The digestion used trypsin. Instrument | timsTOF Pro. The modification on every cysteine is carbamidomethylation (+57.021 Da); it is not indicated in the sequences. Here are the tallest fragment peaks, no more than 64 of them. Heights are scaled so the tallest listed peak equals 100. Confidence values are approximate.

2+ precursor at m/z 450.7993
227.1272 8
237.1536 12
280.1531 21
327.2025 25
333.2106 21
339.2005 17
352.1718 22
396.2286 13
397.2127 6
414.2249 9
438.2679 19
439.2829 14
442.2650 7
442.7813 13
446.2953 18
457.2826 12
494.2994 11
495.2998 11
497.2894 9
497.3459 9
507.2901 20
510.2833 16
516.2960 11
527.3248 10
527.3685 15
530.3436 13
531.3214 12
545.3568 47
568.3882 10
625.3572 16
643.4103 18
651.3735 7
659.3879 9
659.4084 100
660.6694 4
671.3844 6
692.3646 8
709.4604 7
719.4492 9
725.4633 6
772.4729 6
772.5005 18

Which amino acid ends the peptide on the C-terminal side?
Lysine, i.e. K.

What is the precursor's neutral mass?
Multiplying (m/z − 1.00728) by 2 gives a neutral mass of 899.584 Da.

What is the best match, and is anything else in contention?
KINVLSVK, probability 99%

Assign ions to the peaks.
{"y3 +SVK": 333.2106, "y4 +L": 446.2953, "y5 +V": 545.3568, "y6 +N": 659.4084, "y7 +I": 772.5005, "b5": 568.3882, "b3-NH3": 339.2005, "b4-NH3": 438.2679, "int(INV)": 327.2025}

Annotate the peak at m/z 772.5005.
m/z 772.5005 is identified as y7, representing the last 7 residues (INVLSVK), charge 1+.

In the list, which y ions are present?
y3, y4, y5, y6 and y7.